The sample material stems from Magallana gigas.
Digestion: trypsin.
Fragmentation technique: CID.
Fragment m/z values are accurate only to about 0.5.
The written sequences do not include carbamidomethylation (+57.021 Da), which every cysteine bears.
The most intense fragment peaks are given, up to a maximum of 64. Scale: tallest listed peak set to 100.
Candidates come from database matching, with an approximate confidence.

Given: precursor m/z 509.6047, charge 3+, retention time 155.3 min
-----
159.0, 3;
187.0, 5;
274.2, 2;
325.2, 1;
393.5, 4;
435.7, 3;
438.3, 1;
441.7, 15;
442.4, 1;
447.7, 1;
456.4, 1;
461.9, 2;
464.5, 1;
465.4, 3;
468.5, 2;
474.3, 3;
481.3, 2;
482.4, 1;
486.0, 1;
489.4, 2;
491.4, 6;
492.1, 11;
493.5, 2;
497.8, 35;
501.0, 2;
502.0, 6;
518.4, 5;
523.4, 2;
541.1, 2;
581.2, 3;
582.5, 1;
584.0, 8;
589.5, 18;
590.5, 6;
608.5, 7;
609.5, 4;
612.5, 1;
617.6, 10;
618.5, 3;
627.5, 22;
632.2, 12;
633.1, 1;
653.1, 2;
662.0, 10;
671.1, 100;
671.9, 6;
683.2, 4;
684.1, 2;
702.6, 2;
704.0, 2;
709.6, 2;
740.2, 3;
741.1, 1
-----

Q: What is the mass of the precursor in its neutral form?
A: 1525.792 Da, from (m/z − 1.00728) × 3.

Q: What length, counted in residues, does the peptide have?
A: 14 residues long.

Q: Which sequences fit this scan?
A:
1. DASSMINNLLHALK | 99%

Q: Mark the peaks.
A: 159.0 (a2), 187.0 (b2), 441.7 (y12-H2O+++), 461.9 (y8++), 492.1 (b5), 518.4 (y9++), 581.2 (y5), 584.0 (y10++), 627.5 (y11++), 662.0 (y12-H2O++), 671.1 (y12++)

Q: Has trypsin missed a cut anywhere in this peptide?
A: No, none.

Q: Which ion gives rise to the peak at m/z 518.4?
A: The peak at m/z 518.4 is y9++: the last 9 residues (INNLLHALK), charge 2+.